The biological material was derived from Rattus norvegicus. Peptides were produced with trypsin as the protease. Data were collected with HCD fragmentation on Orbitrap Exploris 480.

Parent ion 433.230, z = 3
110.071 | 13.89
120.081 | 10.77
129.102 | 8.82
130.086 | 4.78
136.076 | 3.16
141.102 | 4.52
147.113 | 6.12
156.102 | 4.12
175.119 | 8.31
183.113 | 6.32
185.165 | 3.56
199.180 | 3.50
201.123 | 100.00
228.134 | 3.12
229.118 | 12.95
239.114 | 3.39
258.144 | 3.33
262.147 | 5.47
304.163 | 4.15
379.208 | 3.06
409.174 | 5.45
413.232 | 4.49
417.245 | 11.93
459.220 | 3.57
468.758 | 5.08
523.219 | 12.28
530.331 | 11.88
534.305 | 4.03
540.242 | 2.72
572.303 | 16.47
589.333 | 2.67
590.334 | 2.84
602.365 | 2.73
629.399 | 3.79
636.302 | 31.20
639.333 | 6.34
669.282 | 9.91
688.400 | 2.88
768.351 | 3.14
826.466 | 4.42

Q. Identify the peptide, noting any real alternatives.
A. HTETAEVLLER
ID confidence: confident, 99%

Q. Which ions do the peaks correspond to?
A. 110.071 [immonium H]; 175.119 [y1]; 239.114 [b2]; 304.163 [y2]; 417.245 [y3]; 530.331 [y4]; 540.242 [b5]; 572.303 [y10-NH3++]; 629.399 [y5]; 669.282 [b6]; 768.351 [b7]

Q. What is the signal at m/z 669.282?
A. The ion b6 gives the peak at m/z 669.282; it corresponds to the first 6 residues (HTETAE), charge 1+.

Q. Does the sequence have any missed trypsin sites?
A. Count: 0.

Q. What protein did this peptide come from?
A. 3-hydroxyisobutyryl-CoA hydrolase, mitochondrial (Hibch, Q5XIE6), residues 31 to 41.